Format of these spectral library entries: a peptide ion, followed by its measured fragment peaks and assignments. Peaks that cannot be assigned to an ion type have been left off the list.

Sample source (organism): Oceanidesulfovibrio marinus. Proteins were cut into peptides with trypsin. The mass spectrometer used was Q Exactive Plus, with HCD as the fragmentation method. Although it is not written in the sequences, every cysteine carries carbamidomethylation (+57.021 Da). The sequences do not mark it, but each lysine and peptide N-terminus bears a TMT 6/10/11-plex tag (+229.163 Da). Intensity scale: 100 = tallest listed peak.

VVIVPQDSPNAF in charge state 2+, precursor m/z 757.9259
120.081[12] imm F
230.170[45] intact tag
283.139[28] int(PNA)
329.238[10] b1
341.145[16] int(PQD)
370.171[4] int(SPNA)
428.177[10] int(PQDS)
428.306[19] b2
431.191[10] y4-NH3
448.218[19] y4
541.390[45] b3
612.462[5] a4
640.458[100] b4
865.569[7] b6
980.596[9] b7
1067.628[14] b8
Conf.: 0.99